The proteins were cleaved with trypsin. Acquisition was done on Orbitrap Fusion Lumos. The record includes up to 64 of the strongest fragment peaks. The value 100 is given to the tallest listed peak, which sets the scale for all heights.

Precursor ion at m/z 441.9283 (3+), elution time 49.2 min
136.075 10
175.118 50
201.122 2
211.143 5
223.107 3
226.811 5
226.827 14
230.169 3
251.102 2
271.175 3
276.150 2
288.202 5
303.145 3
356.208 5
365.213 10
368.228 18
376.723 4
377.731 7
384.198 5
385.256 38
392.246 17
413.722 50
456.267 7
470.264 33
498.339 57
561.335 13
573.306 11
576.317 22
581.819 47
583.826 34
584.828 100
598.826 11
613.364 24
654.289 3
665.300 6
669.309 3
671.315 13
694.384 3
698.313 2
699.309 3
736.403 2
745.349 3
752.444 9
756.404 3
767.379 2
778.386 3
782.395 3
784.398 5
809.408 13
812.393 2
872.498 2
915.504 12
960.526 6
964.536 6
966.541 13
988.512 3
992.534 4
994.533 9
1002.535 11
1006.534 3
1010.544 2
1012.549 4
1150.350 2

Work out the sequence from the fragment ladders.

Precursor (3+) at m/z 441.9283: neutral mass 1322.763 Da.

Starting from water plus a proton (19.018), the y series reads from the C-terminus:
y1 175.118: +156.100 = R
y2 288.202: +113.084 = L/I
y3 385.256: +97.054 = P
y4 498.339: +113.083 = L/I
y5 613.364: +115.025 = D
Beyond the last y ion, up to the whole peptide (MH+): 710.41 = residues left unassigned

Putting the steps together: {710.41}DLPLR. This is not a full sequence. Leu and Ile weigh the same, so both are written L.

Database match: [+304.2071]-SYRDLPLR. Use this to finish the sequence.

[+304.2071]-SYR weighs 710.404, for the gap of 710.41.
The peptide's calculated mass is 1322.763 Da.

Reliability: 99%
Fragment ions: 136.075 immonium Y, 175.118 y1, 211.143 LP internal, 271.175 y2-NH3, 288.202 y2, 356.208 b3^2+, 368.228 y3-NH3, 376.723 y6-NH3^2+, 385.256 y3, 392.246 b1, 413.722 b4^2+, 470.264 b5^2+, 498.339 y4, 613.364 y5, 694.384 b3-NH3, 752.444 y6-NH3, 809.408 b4-NH3, 915.504 y7-NH3